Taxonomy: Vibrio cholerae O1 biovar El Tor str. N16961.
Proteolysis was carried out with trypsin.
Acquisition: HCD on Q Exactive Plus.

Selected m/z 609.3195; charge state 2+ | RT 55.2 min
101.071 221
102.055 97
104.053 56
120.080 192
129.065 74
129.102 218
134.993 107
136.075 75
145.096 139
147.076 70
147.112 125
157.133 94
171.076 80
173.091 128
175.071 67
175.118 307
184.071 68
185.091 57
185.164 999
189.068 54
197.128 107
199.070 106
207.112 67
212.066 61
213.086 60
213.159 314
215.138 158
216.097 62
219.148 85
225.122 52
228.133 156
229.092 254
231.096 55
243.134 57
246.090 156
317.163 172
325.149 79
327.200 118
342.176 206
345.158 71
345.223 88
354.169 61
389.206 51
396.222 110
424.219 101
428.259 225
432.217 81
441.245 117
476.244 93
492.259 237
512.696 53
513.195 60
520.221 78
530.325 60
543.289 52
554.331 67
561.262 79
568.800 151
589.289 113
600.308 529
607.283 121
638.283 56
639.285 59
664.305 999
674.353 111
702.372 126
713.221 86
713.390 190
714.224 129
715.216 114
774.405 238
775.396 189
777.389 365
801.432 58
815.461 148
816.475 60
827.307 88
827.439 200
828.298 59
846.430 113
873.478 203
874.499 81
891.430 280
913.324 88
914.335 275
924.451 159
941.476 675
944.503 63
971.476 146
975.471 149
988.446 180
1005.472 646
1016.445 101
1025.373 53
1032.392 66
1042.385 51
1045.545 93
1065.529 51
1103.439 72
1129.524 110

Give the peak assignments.
a2 185.164 | y6 664.305 | y9-CH4SO 941.476 | y9 1005.472 | p-H2O++ 600.308 | y7 777.389 | b2 213.159 | y1 175.118 | y8 891.430 | y4 492.259 | y4-CH4SO 428.259 | INN internal 342.176 | y7-CH4SO 713.390 | y9-NH3 988.446 | y5 607.283 | b3 327.200 | b4 441.245 | b4-NH3 424.219 | y3 345.223 | b5 554.331 | imm(M) 104.053 | y5-CH4SO 543.289

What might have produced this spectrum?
{"VINNLGDM(ox)GIR": "almost certain"}

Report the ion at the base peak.
At m/z 185.164: a2, corresponding to the first 2 residues (VI), charge 1+, minus CO.